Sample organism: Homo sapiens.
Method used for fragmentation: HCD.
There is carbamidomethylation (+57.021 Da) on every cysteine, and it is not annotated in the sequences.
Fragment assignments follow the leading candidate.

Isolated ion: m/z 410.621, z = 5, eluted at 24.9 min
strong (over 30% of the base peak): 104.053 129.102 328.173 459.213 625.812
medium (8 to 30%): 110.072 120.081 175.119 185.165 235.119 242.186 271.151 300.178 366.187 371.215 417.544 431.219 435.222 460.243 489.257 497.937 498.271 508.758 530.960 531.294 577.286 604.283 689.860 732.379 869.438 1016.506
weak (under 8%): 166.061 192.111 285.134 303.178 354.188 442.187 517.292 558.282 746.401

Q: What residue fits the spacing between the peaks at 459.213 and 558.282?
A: The two peaks differ by 99.069; this matches valine (V), residue mass 99.068.

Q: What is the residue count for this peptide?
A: The peptide is 16 residues long.

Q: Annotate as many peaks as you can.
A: 175.12 y1 +R, 303.18 y2 +Q, 489.26 y3 +W, 604.28 y4 +D, 732.38 y5 +K, 869.44 y6 +H, 435.22 y6++, 1016.51 y7 +F, 508.76 y7++, 577.29 y8++ +H, 625.81 y9++ +P, 417.54 y9+++, 689.86 y10++ +K, 460.24 y10+++, 746.40 y11++ +L, 497.94 y11+++, 530.96 y12+++ +V, 271.15 b2 +RN, 328.17 b3 +G, 459.21 b4 +M, 558.28 b5 +V, 517.29 b9++, 442.19 b4-NH3, 300.18 a3, 431.22 a4, 235.12 internal PH, 242.19 internal LK, 285.13 internal HF, 104.05 immonium M, 110.07 immonium H, 120.08 immonium F, 498.27 y11+++ M+1, 531.29 y12+++ M+1

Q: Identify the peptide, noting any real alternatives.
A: RNGMVLKPHFHKDWQR (confidence 99%)